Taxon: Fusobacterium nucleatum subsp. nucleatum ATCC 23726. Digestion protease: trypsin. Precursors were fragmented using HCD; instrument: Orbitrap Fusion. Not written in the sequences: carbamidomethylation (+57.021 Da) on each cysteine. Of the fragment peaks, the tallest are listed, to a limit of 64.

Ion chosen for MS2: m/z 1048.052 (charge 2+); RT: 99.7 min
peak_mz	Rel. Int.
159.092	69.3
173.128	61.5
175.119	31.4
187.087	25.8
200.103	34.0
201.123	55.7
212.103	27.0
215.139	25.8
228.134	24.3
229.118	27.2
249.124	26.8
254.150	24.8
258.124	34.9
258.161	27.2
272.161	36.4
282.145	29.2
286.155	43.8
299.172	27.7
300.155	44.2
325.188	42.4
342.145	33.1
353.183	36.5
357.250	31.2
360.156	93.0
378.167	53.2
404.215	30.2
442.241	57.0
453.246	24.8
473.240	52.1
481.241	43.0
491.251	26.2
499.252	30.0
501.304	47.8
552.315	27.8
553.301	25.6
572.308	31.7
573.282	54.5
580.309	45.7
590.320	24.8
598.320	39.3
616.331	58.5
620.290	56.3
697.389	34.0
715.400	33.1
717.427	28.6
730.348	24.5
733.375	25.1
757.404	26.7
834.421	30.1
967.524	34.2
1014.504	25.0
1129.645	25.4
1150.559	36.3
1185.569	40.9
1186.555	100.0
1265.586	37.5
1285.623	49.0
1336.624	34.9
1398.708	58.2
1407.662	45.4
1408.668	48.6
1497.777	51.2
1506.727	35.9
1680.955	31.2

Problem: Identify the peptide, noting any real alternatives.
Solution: EGLAQVVLVGN[Deamidated]QEAIMHSAK
Certainty: 0.95
Other possibilities: none

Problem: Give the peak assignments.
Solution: 1186.56 y(11) | 1398.71 y(13) | 442.24 y(4) | 201.12 y(2)-NH3 | 573.28 y(5) | 1497.78 y(14) | 1285.62 y(12) | 580.31 b(6)-H2O | 300.16 b(3) | 481.24 b(5)-H2O | 598.32 b(6) | 353.18 b(4)-H2O | 272.16 a(3) | 697.39 b(7) | 499.25 b(5) | 282.15 b(3)-H2O | 299.17 int AQV | 757.40 y(7) | 1014.50 y(9)

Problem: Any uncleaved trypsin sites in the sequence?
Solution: None were missed.

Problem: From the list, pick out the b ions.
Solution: b3, b5, b6 and b7.

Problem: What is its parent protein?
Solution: Phosphate acetyltransferase (pta, D5RD20), residues 38 to 57.